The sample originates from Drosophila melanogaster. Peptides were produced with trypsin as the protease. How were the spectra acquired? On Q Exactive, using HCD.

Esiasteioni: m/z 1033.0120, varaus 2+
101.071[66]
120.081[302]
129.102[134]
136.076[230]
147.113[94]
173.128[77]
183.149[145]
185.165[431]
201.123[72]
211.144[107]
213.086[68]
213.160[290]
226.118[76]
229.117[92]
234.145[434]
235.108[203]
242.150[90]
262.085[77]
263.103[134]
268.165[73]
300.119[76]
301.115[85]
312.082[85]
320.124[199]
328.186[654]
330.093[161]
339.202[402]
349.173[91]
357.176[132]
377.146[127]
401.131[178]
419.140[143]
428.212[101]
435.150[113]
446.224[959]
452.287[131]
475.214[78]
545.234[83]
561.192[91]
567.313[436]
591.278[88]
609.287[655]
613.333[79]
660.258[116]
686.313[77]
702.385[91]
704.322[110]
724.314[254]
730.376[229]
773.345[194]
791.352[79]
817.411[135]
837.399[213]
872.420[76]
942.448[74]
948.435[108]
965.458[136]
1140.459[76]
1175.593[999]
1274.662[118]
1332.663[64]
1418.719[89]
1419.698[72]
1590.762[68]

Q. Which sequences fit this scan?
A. VLDFGDGSVPIQLDYPDSK
Estimated confidence: secure
Also possible: nothing close

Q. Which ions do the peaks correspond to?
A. 101.071 (Q immonium) | 120.081 (F immonium) | 129.102 (y1-H2O) | 136.076 (Y immonium) | 147.113 (y1) | 183.149 (int(PI-CO)) | 185.165 (a2) | 201.123 (int(LD-CO)) | 211.144 (int(PI)) | 213.086 (int(PD)) | 213.160 (b2) | 229.117 (int(LD)) | 234.145 (y2) | 235.108 (int(DF-CO)) | 242.150 (int(IQ)) | 263.103 (int(DF)) | 300.119 (int(PDS)) | 320.124 (int(DFG)) | 328.186 (b3) | 339.202 (int(PIQ)) | 349.173 (y3) | 357.176 (int(QLD)) | 377.146 (int(FGDG)) | 428.212 (y4-H2O) | 435.150 (int(DFGD)) | 446.224 (y4) | 452.287 (int(PIQL)) | 567.313 (int(PIQLD)) | 591.278 (y5-H2O) | 609.287 (y5) | 686.313 (b7-H2O) | 704.322 (b7) | 724.314 (y6) | 730.376 (int(PIQLDY)) | 773.345 (b8-H2O) | 791.352 (b8) | 837.399 (y7) | 872.420 (b9-H2O) | 948.435 (y8-NH3) | 965.458 (y8) | 1175.593 (y10) | 1274.662 (y11) | 1418.719 (y13) | 1590.762 (y15)